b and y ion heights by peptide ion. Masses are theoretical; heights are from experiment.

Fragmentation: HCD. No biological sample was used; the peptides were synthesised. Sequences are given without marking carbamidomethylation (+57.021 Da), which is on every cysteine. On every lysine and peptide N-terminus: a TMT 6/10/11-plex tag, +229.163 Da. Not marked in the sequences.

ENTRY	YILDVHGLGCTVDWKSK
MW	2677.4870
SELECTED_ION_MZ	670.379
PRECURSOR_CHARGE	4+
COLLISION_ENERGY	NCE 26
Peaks
376.276  150 = y1+ | 393.234  40 = b1+ | 410.786  20 = y3++ | 463.308  70 = y2+ | 485.782  270 = b6++
503.826  480 = y4++ | 506.318  80 = b2+ | 514.292  430 = b7++ | 561.340  120 = y5++ | 570.834  120 = b8++
599.345  80 = b9++ | 610.874  110 = y6++ | 616.006  380 = y12+++ | 619.402  20 = b3+ | 649.029  440 = y13+++
661.398  170 = y7++ | 679.360  30 = b10++ | 734.429  990 = b4+ | 741.413  160 = y8++ | 769.924  650 = y9++
779.418  20 = b12++ | 820.566  20 = y3+ | 826.466  250 = y10++ | 833.497  490 = b5+ | 836.932  100 = b13++
854.976  1000 = y11++ | 923.506  80 = y12++ | 970.556  30 = b6+ | 1006.645  40 = y4+ | 1121.672  30 = y5+
END

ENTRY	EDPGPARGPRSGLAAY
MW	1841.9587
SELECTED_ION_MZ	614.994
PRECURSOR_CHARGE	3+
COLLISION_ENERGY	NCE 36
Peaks
182.081  140 = y1+ | 253.118  60 = y2+ | 359.213  80 = b1+ | 474.240  1000 = b2+ | 476.756  10 = b7++
559.807  10 = y11++ | 628.314  10 = b4+ | 685.370  610 = y14++
END

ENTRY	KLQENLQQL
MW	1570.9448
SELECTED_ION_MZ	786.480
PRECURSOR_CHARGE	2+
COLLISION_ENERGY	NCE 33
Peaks
132.102  20 = y1+ | 260.160  100 = y2+ | 388.219  40 = y3+ | 479.310  140 = b4++ | 536.332  560 = b5++
587.428  100 = b1+ | 592.874  550 = b6++ | 656.903  1000 = b7++ | 700.512  40 = b2+ | 720.932  500 = b8++
828.571  40 = b3+ | 957.613  40 = b4+ | 1071.656  90 = b5+ | 1184.740  80 = b6+ | 1312.799  60 = b7+
END

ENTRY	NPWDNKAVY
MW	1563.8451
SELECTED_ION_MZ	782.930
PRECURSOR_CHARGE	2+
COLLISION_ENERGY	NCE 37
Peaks
182.081  30 = y1+ | 344.213  1000 = b1+ | 441.266  110 = b2+ | 607.340  270 = b6++ | 627.345  100 = b3+
642.859  390 = b7++ | 692.393  200 = b8++ | 709.445  130 = y4+ | 742.372  580 = b4+ | 823.488  460 = y5+
856.415  140 = b5+ | 938.514  230 = y6+ | 1124.594  150 = y7+ | 1221.646  680 = y8+
END

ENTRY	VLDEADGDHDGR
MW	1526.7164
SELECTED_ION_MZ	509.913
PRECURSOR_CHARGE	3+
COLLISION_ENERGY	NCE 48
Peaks
175.119  160 = y1+ | 232.140  990 = y2+ | 242.617  220 = y4++ | 300.130  30 = y5++ | 328.641  40 = y6++
329.239  650 = b1+ | 347.167  360 = y3+ | 442.323  310 = b2+ | 484.226  260 = y4+ | 557.350  1000 = b3+
599.253  20 = y5+ | 656.275  80 = y6+ | 686.392  220 = b4+ | 757.429  20 = b5+ | 771.302  30 = y7+
842.339  10 = y8+ | 872.456  10 = b6+
END

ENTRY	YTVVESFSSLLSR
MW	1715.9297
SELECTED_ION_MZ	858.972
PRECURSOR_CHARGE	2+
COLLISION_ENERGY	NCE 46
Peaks
175.119  900 = y1+ | 262.151  230 = y2+ | 375.235  110 = y3+ | 393.234  930 = b1+ | 488.319  110 = y4+
494.281  1000 = b2+ | 575.351  240 = y5+ | 593.350  920 = b3+ | 662.383  90 = y6+ | 692.418  600 = b4+
809.452  60 = y7+ | 821.461  510 = b5+ | 896.484  170 = y8+ | 908.493  320 = b6+ | 1025.526  70 = y9+
1055.561  30 = b7+ | 1124.595  120 = y10+ | 1142.593  40 = b8+ | 1223.663  50 = y11+ | 1324.711  50 = y12+
1542.825  20 = b12+
END